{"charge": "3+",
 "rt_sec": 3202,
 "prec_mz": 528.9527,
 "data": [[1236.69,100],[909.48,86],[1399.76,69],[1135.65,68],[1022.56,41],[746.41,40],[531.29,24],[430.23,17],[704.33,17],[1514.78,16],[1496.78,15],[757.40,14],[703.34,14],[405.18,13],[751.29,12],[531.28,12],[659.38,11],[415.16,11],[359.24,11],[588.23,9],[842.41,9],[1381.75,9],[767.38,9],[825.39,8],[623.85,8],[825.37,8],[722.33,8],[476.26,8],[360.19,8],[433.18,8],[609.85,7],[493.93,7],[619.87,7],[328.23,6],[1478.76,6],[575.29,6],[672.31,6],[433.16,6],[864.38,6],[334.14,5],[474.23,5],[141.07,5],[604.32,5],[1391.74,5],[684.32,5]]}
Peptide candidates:
- ANYTLIYSKGDAIR | 99%
PTMs: none
Molecular formula: C71H113N19O22
Monoisotopic mass: 1583.8308 Da
Intensity explained: 65%
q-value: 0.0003
Precursor neutral mass: 1583.836 Da
Stretches of unproven order: G10-D11, A12-R14
Assignments: 359.24: y3, 433.18: b4-NH3, 531.29: y5, 609.85: y11-H2O++, 659.38: y6, 746.41: y7, 757.40: y13++, 909.48: y8, 1022.56: y9, 1135.65: y10, 1236.69: y11, 1381.75: y12-H2O, 1399.76: y12, 1496.78: y13-NH3

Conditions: Proteins were subjected to digestion with trypsin. Which instrument? timsTOF HT.